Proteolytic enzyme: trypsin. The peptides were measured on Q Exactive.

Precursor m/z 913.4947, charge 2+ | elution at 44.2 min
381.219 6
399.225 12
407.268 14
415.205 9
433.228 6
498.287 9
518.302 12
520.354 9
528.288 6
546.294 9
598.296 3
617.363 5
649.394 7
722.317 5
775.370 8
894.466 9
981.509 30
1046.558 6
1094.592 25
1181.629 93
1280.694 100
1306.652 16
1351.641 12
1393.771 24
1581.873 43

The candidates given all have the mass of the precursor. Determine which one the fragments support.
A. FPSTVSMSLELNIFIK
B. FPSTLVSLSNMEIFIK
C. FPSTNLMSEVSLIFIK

Answer: B
Per candidate, the matched b and y ions number 5 for A, 13 for B and 6 for C.

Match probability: 0.99
Ions assigned:
407.268	y3 +FIK
520.354	y4 +I
649.394	y5 +E
894.466	y7 +NM
981.509	y8 +S
1094.592	y9 +L
1181.629	y10 +S
1280.694	y11 +V
1393.771	y12 +L
1581.873	y14 +ST
546.294	b5
1046.558	b10
1306.652	b12 +ME
415.205	b4-H2O
528.288	b5-H2O
518.302	a5
399.225	internal-PSTL